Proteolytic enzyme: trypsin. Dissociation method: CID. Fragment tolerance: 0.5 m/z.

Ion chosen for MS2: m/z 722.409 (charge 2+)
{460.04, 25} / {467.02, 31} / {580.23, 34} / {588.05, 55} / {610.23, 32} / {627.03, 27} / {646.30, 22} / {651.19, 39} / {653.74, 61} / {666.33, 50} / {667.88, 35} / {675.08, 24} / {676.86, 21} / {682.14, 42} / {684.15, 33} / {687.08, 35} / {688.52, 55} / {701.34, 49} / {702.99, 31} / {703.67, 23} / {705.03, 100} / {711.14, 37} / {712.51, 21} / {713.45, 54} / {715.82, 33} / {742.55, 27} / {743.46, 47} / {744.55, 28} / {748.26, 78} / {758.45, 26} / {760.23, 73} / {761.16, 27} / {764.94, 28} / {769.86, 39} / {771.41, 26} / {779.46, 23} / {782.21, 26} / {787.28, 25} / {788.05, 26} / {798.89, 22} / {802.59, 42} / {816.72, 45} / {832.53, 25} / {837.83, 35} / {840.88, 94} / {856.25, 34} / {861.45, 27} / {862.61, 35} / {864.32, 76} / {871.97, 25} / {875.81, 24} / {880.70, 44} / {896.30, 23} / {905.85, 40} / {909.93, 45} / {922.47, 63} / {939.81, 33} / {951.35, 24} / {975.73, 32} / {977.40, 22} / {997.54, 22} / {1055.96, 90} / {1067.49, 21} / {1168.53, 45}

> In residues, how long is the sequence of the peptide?
12 residues in total.

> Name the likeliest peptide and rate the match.
[-17.0265]-QLLELYLQALEK (confident)

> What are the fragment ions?
460.04,y4
467.02,b4
580.23,b5
588.05,y5
610.23,y10 2+
701.34,y6
713.45,precursor-H2O 2+
743.46,b6
744.55,b6 isotope
856.25,b7
864.32,y7
977.40,y8
1168.53,b10

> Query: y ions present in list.
y4, y5, y6, y7, y8 and y10.

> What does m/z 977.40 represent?
m/z 977.40, ion y8, the last 8 residues (LYLQALEK), charge 1+.

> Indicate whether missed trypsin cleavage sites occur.
Zero.

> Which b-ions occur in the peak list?
b4, b5, b6, b7 and b10.